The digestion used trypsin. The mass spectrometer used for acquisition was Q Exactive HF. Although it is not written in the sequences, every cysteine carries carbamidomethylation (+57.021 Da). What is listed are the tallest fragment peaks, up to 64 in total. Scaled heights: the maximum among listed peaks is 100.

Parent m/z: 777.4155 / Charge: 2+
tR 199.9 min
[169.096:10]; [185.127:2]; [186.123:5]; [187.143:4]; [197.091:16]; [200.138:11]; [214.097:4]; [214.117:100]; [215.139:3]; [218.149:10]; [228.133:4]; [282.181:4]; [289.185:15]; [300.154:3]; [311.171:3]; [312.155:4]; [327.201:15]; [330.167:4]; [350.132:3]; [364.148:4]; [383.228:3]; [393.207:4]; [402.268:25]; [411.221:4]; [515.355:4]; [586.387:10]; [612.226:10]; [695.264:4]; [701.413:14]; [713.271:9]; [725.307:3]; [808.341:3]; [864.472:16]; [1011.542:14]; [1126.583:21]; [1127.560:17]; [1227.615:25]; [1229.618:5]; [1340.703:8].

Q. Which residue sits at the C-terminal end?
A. It is lysine (K).

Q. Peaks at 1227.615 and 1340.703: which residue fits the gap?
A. A residue mass of 113.084, that of leucine or isoleucine (L/I), matches the observed gap of 113.088.

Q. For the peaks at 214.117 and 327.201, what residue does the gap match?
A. Gap of 113.084 observed, consistent with residue mass 113.084 for leucine or isoleucine (L/I).

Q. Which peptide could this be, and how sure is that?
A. VNLTDFYDAILAAK (confidence 99%)

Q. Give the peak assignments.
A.
m/z 185.127: int(AI)
m/z 186.123: a2
m/z 187.143: int(LT-CO)
m/z 197.091: b2-NH3
m/z 200.138: y2-H2O
m/z 214.117: b2
m/z 215.139: int(LT)
m/z 218.149: y2
m/z 228.133: int(NL)
m/z 289.185: y3
m/z 300.154: int(DAI)
m/z 312.155: int(LTD-H2O)
m/z 327.201: b3
m/z 330.167: int(LTD)
m/z 350.132: int(YDA)
m/z 364.148: int(TDF)
m/z 402.268: y4
m/z 411.221: b4-NH3
m/z 515.355: y5
m/z 586.387: y6
m/z 701.413: y7
m/z 864.472: y8
m/z 1011.542: y9
m/z 1126.583: y10
m/z 1227.615: y11
m/z 1340.703: y12

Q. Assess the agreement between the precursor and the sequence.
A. By calculation the m/z is 777.4141, which means an error of +1.8 ppm.

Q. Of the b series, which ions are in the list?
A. b2 and b3.